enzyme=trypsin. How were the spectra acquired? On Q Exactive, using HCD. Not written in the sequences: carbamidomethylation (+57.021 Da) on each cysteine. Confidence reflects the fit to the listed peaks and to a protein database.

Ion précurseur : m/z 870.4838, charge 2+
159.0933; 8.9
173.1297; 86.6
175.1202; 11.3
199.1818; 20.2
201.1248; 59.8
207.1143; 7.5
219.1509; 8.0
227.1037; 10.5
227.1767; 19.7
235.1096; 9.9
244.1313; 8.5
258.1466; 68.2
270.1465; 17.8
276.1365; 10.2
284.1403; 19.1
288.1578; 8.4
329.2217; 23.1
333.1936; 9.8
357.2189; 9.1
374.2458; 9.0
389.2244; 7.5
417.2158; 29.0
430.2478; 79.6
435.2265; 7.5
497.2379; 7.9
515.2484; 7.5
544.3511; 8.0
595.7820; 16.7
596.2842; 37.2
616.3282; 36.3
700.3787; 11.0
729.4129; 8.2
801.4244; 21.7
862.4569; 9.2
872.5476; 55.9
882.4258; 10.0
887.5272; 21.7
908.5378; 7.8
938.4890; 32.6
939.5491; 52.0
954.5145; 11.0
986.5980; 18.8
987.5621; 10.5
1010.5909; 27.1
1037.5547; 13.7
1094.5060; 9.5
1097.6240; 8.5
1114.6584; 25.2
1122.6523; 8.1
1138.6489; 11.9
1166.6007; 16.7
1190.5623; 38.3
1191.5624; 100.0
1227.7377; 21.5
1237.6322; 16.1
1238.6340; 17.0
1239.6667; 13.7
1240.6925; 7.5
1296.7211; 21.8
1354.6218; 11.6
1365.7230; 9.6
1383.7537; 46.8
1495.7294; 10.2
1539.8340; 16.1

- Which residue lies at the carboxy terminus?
  K = lysine.

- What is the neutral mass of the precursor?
  Computed: 1738.953 Da. Method: (m/z − 1.00728) × 2.

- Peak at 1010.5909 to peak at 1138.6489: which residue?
  For a gap of 128.0580, the match is glutamine (Q), with residue mass 128.0586.

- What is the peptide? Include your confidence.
  TVGVSGTQAPLLWPWK [very strong]

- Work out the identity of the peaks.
  159.0933 imm W
173.1297 a2
199.1818 internal LL-CO
201.1248 b2
227.1767 internal LL
244.1313 internal GVS
258.1466 b3
284.1403 internal WP
329.2217 a4
333.1936 y2
357.2189 b4
430.2478 y3
616.3282 y4
729.4129 y5
801.4244 b9
939.5491 y7
1010.5909 y8
1138.6489 y9
1296.7211 y11
1383.7537 y12
1539.8340 y14

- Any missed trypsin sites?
  It has none.

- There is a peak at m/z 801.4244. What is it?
  m/z 801.4244 is identified as b9, representing the first 9 residues (TVGVSGTQA), charge 1+.